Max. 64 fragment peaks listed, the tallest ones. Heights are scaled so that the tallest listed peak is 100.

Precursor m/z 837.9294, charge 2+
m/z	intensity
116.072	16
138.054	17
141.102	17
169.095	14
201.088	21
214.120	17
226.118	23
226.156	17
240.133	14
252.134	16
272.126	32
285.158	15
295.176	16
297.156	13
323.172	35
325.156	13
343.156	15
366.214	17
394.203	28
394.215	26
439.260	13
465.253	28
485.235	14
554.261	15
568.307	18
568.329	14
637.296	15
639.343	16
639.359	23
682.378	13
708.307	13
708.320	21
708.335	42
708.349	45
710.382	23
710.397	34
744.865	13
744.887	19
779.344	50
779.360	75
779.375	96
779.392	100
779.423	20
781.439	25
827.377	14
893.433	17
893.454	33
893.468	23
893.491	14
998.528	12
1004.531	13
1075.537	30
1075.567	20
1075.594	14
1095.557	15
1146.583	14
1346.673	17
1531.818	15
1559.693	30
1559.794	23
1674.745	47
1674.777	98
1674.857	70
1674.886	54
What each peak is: 116.072 [y1 +P], 169.095 [b2 +AP], 226.118 [b3 +G], 323.172 [b4 +P], 394.203 [b5 +A], 465.253 [b6 +A], 708.335 [b9 +GGE], 779.375 [b10 +A], 1004.531 [b12 +PK], 1075.567 [b13 +A], 1146.583 [b14 +A], 1346.673 [b16 +EA], 744.865 [b18 2+ +AA], 1559.794 [b19 +A], 240.133 [y3-H2O], 141.102 [a2], 295.176 [a4], 366.214 [a5], 1674.857 [parent], 214.120 [AAA internal], 252.134 [PGP internal], 272.126 [AAE internal], 285.158 [AAAA internal], 297.156 [GPAA internal], 568.307 [PKAAEA internal]
Best match: APGPAAGGEAPKAAEAAAAP [confident]
Modifications: none
Molecular formula: C72H115N21O25
Mass error: +4.1 ppm
Cleavages seen: 13 of 19
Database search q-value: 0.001
Precursor neutral mass: 1673.844 Da
Residues the ladder does not order: A1-P2, G7-E9, P11-K12, E15-A16

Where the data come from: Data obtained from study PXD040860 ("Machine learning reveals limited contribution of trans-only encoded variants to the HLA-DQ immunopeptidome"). Taxonomy: Homo sapiens. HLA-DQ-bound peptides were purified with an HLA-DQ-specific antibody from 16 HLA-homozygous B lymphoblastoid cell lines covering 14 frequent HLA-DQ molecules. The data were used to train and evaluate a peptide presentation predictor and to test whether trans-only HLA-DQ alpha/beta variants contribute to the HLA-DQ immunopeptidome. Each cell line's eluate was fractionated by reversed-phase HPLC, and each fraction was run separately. Sample details: run type: fraction series; strain: IHW09090; material: HLA-homozygous B lymphoblastoid cells; medium: RPMI with 15% fetal bovine serum and sodium pyruvate; extract: HLA-DQ-bound peptides (SPVL3 antibody affinity eluate); fraction: RP-HPLC fraction 17. Undigested sample; no protease applied. MS/MS acquired on TripleTOF 5600.